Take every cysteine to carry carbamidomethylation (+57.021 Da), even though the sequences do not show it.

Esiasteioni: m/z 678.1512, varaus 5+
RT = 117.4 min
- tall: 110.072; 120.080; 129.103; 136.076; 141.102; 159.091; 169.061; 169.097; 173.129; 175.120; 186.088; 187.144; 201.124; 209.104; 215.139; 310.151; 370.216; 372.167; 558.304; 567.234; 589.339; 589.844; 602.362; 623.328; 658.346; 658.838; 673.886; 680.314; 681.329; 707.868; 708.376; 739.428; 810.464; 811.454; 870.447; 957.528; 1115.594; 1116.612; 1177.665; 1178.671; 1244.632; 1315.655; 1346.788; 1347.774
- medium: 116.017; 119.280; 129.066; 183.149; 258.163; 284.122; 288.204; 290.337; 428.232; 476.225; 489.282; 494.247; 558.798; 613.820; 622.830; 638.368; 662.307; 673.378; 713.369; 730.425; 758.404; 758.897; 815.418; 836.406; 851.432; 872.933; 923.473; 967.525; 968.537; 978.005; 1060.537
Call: AHTPCLVGLSLTHNQLETVAEGTFAHLSNLR
ID confidence: high, 99%
Theoretical neutral mass: 3385.7201 Da
Precursor mass error: -0.1 ppm
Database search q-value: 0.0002
Termini: one end was not made by the enzyme
Annotation:
110.072  imm. H
120.080  imm. F
173.129  internal-LS-CO
175.120  y1
187.144  internal-LT-CO
201.124  internal-LS
209.104  b2
215.139  internal-LT
284.122  b5 2+
288.204  y2
310.151  b3
370.216  y6 2+
489.282  y4
558.304  y10 2+
567.234  b5
602.362  y5
613.820  y11-H2O 2+
622.830  y11 2+
623.328  y11 2+ isotope
658.346  y12 2+
662.307  b6-H2O
680.314  b6
707.868  y13 2+
708.376  y13 2+ isotope
739.428  y6
758.404  y14 2+
810.464  y7
815.418  b15 2+
836.406  b8
870.447  y16-H2O 2+
957.528  y8
978.005  b18-H2O 2+
1060.537  y19-NH3 2+
1115.594  y10
1244.632  y11
1315.655  y12

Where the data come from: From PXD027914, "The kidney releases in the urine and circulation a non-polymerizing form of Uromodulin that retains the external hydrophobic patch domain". Species sampled: Homo sapiens. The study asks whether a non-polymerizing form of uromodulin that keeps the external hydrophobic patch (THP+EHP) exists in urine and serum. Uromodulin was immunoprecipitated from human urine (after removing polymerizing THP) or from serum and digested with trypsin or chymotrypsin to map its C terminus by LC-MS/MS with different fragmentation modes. Conditions of this sample: material: urine; method: Orbitrap Exploris 480, FAIMS 3 compensation voltages, 180 min gradient. Digestion of the proteins employed trypsin. Which fragmentation method? HCD.